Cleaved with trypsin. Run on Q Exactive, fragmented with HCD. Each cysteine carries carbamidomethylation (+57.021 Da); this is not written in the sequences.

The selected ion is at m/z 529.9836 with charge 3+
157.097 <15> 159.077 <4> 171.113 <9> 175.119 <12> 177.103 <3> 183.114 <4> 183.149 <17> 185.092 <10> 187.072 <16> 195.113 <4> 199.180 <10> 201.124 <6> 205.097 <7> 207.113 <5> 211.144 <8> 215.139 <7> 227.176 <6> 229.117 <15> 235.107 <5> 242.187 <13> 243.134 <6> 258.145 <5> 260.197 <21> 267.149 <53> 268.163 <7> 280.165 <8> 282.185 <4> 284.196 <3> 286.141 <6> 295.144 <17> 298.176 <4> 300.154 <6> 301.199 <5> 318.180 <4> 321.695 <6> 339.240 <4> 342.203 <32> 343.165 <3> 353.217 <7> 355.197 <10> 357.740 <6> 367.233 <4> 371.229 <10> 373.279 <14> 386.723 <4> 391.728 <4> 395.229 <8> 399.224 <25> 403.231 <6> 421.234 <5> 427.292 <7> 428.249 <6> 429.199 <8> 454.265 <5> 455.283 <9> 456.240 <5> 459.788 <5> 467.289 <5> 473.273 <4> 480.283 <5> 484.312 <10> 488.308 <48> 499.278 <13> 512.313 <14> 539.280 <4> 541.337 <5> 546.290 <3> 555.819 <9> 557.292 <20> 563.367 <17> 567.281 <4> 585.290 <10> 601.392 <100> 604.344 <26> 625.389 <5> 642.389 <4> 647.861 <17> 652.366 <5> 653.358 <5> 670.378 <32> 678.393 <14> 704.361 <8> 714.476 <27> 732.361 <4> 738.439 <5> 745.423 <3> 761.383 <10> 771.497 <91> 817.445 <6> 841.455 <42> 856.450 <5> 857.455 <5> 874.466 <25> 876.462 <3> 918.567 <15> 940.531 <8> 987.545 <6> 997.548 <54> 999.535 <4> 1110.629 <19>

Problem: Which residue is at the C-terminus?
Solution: Lysine (K)

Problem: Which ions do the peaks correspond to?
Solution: y5 at 601.392; y7 at 771.497; y4 at 488.308; b6 at 670.378; internal LID at 342.203; y6 at 714.476; b8 at 874.466; internal GLID at 399.224; y2 at 260.197; y8 at 918.567; y3 at 373.279; b2 at 242.187; b4 at 484.312; b3 at 371.229; internal LIDL at 455.283; internal ELGE at 429.199; b3-H2O at 353.217; internal KELG at 428.249; b7 at 817.445; y6++ at 357.740; b9 at 987.545; internal ELG at 300.154; y5++ at 301.199; b5 at 541.337; y8++ at 459.788; b6-H2O at 652.366; b8-H2O at 856.450; b4-NH3 at 467.289; internal FGL at 318.180; internal GLI at 284.196

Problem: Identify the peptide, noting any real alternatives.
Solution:
1. LKELGEFGLIDLIK	confident, 99%
Probable second peptide in the scan: FFSPLGVYDFIKR, 3+, precursor 530.29. Ions: y1 at 175.119; b2 at 295.144; y4 at 563.367; y5 at 678.393; y6 at 841.455; y7 at 940.531; y8 at 997.548; y9 at 1110.629